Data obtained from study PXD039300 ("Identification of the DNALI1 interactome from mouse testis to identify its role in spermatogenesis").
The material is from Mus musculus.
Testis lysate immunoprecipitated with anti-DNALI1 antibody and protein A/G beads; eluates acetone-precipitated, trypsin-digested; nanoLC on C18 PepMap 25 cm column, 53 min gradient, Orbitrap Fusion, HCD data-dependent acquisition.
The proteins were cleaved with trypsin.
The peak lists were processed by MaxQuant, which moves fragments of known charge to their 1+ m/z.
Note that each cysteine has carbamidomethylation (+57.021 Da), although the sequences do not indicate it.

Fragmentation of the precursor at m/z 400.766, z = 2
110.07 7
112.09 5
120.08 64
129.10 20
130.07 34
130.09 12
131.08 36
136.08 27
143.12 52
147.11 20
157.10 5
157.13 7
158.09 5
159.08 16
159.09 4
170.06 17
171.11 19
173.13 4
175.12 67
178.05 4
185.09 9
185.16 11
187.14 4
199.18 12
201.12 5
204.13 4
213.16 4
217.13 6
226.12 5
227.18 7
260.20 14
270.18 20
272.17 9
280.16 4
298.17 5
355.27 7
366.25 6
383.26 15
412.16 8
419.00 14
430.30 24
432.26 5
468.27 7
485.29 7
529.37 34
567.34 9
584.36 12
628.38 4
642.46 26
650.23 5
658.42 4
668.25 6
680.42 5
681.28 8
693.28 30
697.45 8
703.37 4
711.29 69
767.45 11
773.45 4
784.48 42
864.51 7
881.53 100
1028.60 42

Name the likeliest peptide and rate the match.
SAIVGLIK - 99%

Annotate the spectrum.
147.11: y1, 260.20: y2, 430.30: y4, 529.37: y5, 642.46: y6, 159.08: b2, 129.10: y1-18, 130.09: y1-17, 355.27: y3-18, 131.08: a2

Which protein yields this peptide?
Ubiquitin-conjugating enzyme E2 variant 3 (Uevld, Q3U1V6), residues 122 to 129.

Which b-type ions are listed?
b2.

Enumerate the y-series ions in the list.
y1, y2, y4, y5 and y6.